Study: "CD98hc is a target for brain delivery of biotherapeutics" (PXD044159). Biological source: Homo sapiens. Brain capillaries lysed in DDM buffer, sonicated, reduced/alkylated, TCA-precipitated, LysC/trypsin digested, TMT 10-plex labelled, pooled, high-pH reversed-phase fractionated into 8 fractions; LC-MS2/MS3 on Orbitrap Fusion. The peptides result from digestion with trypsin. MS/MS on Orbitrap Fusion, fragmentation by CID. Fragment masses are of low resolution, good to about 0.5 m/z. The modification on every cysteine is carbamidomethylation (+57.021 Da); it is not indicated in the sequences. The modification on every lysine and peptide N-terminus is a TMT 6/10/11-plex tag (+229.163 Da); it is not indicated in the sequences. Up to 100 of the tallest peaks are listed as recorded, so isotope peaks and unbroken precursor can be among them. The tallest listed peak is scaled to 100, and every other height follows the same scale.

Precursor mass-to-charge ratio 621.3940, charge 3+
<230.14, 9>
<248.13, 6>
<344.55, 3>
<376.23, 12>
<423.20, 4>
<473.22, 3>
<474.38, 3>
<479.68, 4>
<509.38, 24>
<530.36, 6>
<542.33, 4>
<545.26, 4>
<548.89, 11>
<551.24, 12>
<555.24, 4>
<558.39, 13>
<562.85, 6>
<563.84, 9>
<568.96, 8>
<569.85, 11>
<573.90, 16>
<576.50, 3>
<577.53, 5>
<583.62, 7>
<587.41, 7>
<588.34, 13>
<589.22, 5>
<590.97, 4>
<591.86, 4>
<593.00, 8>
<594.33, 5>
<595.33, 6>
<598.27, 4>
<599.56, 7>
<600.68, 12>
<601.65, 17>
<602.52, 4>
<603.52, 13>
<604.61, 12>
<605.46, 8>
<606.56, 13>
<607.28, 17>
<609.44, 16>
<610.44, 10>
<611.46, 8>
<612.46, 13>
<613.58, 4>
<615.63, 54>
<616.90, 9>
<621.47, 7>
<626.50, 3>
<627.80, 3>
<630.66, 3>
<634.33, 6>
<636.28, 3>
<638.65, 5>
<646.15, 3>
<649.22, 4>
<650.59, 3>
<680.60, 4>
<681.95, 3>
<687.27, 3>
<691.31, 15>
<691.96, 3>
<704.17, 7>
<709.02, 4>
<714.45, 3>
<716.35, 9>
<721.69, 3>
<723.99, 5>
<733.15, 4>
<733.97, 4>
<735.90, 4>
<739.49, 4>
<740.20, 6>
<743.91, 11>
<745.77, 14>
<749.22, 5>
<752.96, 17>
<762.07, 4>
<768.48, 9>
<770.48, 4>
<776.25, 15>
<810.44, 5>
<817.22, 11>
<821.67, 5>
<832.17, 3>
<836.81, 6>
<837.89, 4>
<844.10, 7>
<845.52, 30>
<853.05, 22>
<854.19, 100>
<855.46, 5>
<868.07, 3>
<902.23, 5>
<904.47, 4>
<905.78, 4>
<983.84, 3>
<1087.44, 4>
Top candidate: KEEITGTLRK
Certainty: firm
Also possible: -
PTMs: only the fixed ones
Intensity explained: 20%
Backbone bonds with an ion: 5 of 9
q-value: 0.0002
Protein: Talin-1 (TLN1, Q9Y490)
Position in protein: 138-147
Protein's organism: Homo sapiens
Observed mass: 1861.160 Da
Fragment annotation: 376.23 y(1), 509.38 y(7)++, 573.90 y(8)++, 587.41 b(1), 609.44 b(7)++, 615.63 p-H2O+++, 716.35 b(2), 743.91 b(9)++, 845.52 b(3)